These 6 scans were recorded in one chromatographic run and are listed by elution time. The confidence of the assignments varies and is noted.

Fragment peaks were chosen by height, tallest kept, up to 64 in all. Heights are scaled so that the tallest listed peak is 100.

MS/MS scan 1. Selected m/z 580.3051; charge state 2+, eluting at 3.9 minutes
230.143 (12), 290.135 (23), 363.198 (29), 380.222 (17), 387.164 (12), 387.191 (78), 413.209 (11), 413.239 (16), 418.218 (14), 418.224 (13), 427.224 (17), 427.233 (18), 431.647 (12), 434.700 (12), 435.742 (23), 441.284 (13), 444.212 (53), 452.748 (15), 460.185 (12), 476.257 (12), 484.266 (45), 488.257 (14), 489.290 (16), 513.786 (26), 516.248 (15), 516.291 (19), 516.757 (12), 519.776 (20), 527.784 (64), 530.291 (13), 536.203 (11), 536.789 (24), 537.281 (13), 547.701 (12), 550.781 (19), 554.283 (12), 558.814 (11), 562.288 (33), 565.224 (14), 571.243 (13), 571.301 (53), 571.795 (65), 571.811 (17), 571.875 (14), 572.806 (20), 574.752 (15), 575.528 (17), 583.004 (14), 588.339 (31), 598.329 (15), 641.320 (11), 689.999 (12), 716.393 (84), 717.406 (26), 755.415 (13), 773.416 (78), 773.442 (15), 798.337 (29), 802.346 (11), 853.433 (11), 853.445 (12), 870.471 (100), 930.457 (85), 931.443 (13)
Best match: TKKTEQGPPSS [confident, 99%]
Calculated monoisotopic mass: 1158.5881 Da
Precursor error: +6.5 ppm
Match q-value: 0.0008
Explained peaks:
- 290.135: y3
- 387.191: y4
- 444.212: y5
- 802.346: y8
- 930.457: y9
- 588.339: b5
- 716.393: b6
- 773.416: b7
- 870.471: b8
- 435.742: b8^2
- 484.266: b9^2
- 527.784: b10^2
- 441.284: b4-18
- 755.415: b7-18
- 853.445: b8-17
- 427.224: b8-17^2
- 571.301: prec-18^2
- 571.795: prec-17^2

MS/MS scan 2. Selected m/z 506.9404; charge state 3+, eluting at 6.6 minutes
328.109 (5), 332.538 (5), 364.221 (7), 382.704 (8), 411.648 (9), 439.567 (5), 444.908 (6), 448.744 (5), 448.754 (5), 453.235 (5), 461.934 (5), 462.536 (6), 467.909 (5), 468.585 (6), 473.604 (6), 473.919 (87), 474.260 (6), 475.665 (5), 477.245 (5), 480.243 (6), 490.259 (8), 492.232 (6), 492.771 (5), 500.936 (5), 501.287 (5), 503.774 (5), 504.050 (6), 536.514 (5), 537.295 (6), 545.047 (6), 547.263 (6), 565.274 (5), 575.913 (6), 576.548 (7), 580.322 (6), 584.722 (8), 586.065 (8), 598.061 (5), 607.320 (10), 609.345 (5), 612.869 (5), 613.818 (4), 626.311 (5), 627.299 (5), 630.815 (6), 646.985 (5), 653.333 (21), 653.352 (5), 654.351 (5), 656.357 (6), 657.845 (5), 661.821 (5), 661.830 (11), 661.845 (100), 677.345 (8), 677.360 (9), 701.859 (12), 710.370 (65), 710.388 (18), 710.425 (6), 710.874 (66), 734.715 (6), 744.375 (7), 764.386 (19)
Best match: VPPRSAFSAKRSES [probable, 90%]
Calculated monoisotopic mass: 1517.7950 Da
Precursor error: +2.8 ppm
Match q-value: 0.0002
Explained peaks:
- 677.360: y6
- 764.386: y7
- 382.704: y7^2
- 661.845: y12^2
- 710.370: y13^2
- 473.919: y13^3
- 653.333: y12-17^2
- 701.859: y13-17^2
- 500.936: prec-18^3
- 656.357: internal-PPRSAF
- 710.874: y13^2 M+1

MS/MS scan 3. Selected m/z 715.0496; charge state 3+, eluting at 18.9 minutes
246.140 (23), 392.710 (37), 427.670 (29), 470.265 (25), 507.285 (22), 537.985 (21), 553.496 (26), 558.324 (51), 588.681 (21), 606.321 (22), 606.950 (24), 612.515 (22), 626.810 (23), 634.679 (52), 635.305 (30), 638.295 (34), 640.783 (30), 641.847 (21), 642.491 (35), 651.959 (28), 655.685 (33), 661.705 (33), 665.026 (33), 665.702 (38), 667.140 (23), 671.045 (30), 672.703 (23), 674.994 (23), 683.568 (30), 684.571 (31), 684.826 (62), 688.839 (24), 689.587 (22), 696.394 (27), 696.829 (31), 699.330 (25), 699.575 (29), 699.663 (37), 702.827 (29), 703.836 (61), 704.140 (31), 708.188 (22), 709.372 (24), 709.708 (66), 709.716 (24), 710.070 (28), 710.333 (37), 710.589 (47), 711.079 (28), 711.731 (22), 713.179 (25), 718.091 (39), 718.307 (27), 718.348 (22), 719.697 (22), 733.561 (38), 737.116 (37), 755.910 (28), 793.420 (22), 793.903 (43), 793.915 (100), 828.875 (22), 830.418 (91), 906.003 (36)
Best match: [Acetyl]-SLKIQTSNVTNKNDPKSIN [possible, 60%] or other [possible, 40%]
Explained peaks:
- 558.324: y5
- 830.418: y15^2
- 507.285: b9^2
- 793.420: b14^2
- 696.394: b6-17
- 606.321: b11-17^2
- 709.372: prec-17^3

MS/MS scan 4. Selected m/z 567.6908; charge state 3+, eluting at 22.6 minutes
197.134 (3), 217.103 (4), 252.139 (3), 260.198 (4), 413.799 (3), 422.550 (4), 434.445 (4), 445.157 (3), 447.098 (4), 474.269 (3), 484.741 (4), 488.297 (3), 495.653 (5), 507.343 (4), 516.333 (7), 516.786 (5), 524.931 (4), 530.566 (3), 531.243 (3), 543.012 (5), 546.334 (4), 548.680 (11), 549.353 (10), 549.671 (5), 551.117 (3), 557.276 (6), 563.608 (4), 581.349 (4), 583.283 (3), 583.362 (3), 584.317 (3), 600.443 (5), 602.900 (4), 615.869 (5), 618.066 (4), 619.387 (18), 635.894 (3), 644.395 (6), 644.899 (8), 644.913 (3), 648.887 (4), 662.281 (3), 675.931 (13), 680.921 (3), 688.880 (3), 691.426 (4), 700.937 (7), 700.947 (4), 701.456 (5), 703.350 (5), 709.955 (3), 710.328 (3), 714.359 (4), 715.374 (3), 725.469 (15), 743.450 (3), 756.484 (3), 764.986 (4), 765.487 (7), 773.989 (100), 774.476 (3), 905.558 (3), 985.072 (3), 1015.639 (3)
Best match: GPPVIHSGIKDLKVLK [probable, 90%]
Calculated monoisotopic mass: 1700.0349 Da
Precursor error: +9.2 ppm
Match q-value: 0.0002
Explained peaks:
- 260.198: y2
- 600.443: y5
- 507.343: y9^2
- 619.387: y11^2
- 675.931: y12^2
- 725.469: y13^2
- 773.989: y14^2
- 516.333: y14^3
- 548.680: y15^3
- 252.139: b3
- 764.986: y14-18^2
- 765.487: y14-17^2

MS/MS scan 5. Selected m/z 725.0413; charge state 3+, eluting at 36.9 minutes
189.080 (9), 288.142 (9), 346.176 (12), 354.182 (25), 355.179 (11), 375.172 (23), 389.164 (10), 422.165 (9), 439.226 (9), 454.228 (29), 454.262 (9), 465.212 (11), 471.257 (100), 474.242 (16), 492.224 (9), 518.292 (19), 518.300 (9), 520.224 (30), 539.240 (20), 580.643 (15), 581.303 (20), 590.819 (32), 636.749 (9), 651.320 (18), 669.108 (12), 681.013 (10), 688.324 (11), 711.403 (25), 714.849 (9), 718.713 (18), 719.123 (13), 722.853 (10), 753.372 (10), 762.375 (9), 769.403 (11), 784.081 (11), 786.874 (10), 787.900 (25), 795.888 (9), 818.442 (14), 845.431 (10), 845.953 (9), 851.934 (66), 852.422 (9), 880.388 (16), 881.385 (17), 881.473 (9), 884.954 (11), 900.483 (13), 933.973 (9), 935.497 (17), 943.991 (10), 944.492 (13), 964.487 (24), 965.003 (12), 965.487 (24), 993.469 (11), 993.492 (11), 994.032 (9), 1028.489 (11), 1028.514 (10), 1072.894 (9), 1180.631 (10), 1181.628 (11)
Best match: GMVSYLNDLPSQRIQPQQV [confident, 99%]
Calculated monoisotopic mass: 2172.0997 Da
Precursor error: +1.1 ppm
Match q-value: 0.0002
Explained peaks:
- 471.257: y4
- 1180.631: y10
- 590.819: y10^2
- 818.442: y14^2
- 288.142: b3
- 375.172: b4
- 651.320: b6
- 880.388: b8
- 993.469: b9
- 787.900: b14^2
- 851.934: b15^2
- 964.487: b17^2
- 1028.514: b18^2
- 454.228: y4-17
- 520.224: b5-18
- 722.853: b13-17^2
- 881.385: b8 M+1
- 1181.628: y10 M+1

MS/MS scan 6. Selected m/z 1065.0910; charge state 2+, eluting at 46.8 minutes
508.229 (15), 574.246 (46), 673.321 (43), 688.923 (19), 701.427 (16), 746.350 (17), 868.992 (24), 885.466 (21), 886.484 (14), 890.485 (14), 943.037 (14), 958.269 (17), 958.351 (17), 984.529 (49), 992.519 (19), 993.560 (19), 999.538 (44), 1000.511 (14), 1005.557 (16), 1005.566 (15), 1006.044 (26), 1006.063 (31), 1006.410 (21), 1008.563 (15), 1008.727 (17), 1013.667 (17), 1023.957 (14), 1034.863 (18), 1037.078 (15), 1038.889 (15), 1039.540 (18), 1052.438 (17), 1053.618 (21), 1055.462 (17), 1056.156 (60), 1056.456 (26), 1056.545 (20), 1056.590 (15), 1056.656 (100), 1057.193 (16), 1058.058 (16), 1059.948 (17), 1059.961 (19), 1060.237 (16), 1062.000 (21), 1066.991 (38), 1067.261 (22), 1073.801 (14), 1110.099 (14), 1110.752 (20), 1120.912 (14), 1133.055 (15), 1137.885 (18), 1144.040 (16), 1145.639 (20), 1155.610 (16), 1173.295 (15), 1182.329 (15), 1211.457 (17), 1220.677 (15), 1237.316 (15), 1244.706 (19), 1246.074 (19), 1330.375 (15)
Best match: [Acetyl]-SNKSDVIVVGGGISGMAAAKLL [probable, 90%]
Calculated monoisotopic mass: 2128.1562 Da
Precursor error: +5.3 ppm
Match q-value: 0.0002
Explained peaks:
- 1145.639: y13
- 1244.706: y14
- 574.246: b5
- 673.321: b6
- 885.466: b8
- 984.529: b9
- 1155.610: b12
- 999.538: b21^2
- 1056.590: prec-17^2

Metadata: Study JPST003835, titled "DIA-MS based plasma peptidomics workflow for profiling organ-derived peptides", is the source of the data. Biological source: Mus musculus. Experimental condition: material: liver; extract: endogenous peptide extract. Peptides analyzed as is, no protease digest. Mass spectrometer: timsTOF HT.